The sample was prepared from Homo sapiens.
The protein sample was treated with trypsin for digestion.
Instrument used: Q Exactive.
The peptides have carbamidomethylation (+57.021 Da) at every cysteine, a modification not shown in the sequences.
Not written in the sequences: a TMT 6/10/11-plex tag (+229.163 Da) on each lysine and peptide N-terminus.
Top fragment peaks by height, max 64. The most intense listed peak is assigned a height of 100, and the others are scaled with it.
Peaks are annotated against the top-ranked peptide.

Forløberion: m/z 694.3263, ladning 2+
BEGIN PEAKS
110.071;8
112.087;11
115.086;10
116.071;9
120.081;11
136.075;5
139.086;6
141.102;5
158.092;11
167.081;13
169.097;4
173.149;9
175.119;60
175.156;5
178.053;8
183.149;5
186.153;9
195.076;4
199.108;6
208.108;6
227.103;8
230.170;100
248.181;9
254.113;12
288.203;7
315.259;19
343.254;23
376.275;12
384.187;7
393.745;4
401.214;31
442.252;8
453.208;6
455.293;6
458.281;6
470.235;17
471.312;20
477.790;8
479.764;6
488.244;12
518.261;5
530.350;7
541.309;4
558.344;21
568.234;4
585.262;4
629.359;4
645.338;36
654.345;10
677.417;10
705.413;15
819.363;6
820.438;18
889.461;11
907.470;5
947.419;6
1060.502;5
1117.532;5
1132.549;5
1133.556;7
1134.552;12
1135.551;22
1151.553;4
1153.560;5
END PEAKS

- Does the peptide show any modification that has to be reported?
  Yes, it is modified: phosphorylation on S6.

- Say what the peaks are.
  230.17 → whole tag
175.12 → y1
645.34 → parent-H3PO4^2
401.21 → y3
343.25 → b1
558.34 → b3
471.31 → b2
315.26 → a1
820.44 → b5
470.24 → y4-H3PO4
705.41 → b4
120.08 → F immonium
889.46 → b6-H3PO4
158.09 → y1-NH3
112.09 → R-NH3 immonium
677.42 → a4
227.10 → int(PE)
530.35 → a3
384.19 → y3-NH3
819.36 → y7-H3PO4
199.11 → int(PE-CO)
947.42 → y8-H3PO4
585.26 → y5-H3PO4

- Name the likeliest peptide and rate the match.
  LQSFDS(ph)PER [very strong, 99%]

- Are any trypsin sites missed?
  No, none.

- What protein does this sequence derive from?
  RNA-binding protein 6 (RBM6, P78332), residues 1020 to 1028.

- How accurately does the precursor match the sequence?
  The calculated m/z comes out at 694.3265, for an error of -0.2 ppm.

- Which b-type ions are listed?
  b1, b2, b3, b4 and b5.